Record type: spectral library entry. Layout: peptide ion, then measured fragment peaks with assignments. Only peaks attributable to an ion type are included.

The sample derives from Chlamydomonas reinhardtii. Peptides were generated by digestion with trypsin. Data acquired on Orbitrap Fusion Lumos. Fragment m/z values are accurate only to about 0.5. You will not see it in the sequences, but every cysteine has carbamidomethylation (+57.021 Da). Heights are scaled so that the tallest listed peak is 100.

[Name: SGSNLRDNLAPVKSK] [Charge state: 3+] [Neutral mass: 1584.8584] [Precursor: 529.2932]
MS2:
- 145.0, 15 "b2"
- 147.1, 9 "y1"
- 216.2, 7 "y2-H2O"
- 234.3, 18 "y2"
- 362.2, 27 "y3"
- 479.2, 11 "b9++"
- 540.3, 11 "y5-H2O"
- 558.4, 100 "y5"
- 559.3, 32 "y5 isotope"
- 629.4, 18 "y6"
- 713.3, 7 "b7-NH3"
- 750.0, 6 "y14++"
- 844.4, 46 "b8"
- 845.4, 23 "b8 isotope"
Confidence in the match: 99%